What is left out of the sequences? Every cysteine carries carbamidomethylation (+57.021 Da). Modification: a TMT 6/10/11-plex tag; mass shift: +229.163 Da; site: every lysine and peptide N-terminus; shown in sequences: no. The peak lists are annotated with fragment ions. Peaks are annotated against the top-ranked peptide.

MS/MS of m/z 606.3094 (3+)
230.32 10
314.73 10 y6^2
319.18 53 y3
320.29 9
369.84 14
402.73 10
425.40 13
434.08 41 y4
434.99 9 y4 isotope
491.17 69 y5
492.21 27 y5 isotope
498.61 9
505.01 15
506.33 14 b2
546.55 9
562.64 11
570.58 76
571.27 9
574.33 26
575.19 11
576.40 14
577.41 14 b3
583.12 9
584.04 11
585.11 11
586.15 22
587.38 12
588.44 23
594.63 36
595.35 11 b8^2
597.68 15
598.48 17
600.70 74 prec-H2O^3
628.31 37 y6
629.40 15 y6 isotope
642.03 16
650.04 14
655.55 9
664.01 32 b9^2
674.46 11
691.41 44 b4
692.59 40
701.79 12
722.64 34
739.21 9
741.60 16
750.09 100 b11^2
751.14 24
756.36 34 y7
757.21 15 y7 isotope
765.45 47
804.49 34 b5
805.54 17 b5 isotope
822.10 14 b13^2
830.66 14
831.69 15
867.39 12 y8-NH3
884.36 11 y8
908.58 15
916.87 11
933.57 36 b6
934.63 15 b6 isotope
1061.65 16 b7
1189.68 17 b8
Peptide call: YLANIEQQHGN(deam)SGR
Match confidence: 0.99
Mods: deamidation on N11
Theoretical neutral mass: 1815.9067 Da
Precursor error: -0.2 ppm
Intensity explained: 53%
Bond coverage: 11 of 13
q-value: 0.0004
Source protein: Nuclear pore complex protein Nup50 (NUP50, Q9UKX7)
Residues: 193-206
Taxon: Homo sapiens
Observed mass: 1815.906 Da

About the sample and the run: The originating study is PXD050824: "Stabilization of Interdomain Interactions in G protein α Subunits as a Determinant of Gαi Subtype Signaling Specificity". The origin of the sample is Homo sapiens. Protein cleavage by trypsin. Instrument used: Orbitrap Fusion. Fragmentation used: CID. Expect fragment mass errors of up to 0.5 m/z.